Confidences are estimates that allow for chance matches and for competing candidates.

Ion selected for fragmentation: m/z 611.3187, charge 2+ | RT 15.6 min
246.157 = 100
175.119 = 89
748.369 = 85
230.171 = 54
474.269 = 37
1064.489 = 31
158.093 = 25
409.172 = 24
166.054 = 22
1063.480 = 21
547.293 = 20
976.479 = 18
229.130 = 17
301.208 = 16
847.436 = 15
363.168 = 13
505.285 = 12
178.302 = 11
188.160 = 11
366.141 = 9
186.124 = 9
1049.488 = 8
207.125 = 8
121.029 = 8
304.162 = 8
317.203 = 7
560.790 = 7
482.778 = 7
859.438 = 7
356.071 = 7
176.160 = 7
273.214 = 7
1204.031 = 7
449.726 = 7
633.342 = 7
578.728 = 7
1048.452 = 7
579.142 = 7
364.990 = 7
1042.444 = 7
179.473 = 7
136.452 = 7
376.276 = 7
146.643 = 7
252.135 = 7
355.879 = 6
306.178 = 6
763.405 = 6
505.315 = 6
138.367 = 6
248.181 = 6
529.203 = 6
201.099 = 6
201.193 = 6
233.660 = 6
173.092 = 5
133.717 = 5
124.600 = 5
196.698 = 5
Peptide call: [TMT6plex]-STSQDVEAR, 99%
Modifications: a TMT 6/10/11-plex tag on the N-terminus
Theoretical neutral mass: 1220.6200 Da
Protein: WD repeat-containing protein 75 (Wdr75, Q3U821)
Position in protein: 136-144
Order not shown by the fragments: T2-S3
Ion assignments: 158.093 = y1-NH3 | 175.119 = y1 | 229.130 = y2-NH3 | 230.171 = intact tag | 246.157 = y2 | 317.203 = b1 | 474.269 = y4 | 505.285 = b3 | 633.342 = b4 | 748.369 = b5 | 847.436 = b6 | 976.479 = b7

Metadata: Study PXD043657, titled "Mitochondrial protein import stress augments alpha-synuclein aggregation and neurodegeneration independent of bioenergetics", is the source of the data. organism=Mus musculus. Sample details: material: spinal cord, Triton X-100 insoluble fraction; extract: 0.5% Triton X-100 insoluble fraction. Proteolytic enzyme: trypsin. MS used: Orbitrap Fusion Lumos.